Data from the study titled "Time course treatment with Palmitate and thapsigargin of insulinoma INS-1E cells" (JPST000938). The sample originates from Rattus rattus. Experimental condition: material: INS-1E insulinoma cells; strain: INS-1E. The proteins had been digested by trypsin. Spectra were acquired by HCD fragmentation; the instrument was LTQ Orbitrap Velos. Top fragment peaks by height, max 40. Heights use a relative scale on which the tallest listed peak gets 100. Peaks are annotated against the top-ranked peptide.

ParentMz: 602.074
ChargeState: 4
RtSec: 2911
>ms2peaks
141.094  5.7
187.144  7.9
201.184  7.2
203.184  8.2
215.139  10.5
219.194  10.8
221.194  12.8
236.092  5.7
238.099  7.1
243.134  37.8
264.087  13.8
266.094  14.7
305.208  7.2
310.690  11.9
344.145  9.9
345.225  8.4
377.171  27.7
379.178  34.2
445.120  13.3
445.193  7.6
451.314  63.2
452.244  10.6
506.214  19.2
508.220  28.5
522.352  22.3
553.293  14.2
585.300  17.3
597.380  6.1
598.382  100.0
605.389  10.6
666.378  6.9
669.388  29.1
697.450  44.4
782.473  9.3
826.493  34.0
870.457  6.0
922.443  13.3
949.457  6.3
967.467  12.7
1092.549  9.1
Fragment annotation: 451.314 -> y1 +K[iTRAQ8plex], 522.352 -> y2 +A, 669.388 -> y3 +M[Oxidation], 782.473 -> y4 +I, 870.457 -> y13²⁺, 452.244 -> b1 +[iTRAQ8plex]-M[Oxidation], 553.293 -> b2 +T, 666.378 -> b3 +L, 967.467 -> b6 +ADD, 605.389 -> y3-CH4SO, 949.457 -> b6-H2O, 344.145 -> internal LDD, 445.193 -> internal TLDD, 305.208 -> intact tag
Top hit: [iTRAQ8plex]-M[Oxidation]TLADDVTLDDLIM[Oxidation]AK[iTRAQ8plex], probability 99%
Theoretical neutral mass: 2404.2691 Da
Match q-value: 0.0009
Source protein: 26S proteasome regulatory subunit 4 (Psmc1, P62193)
Location: 372-387
Measured neutral mass: 2404.267 Da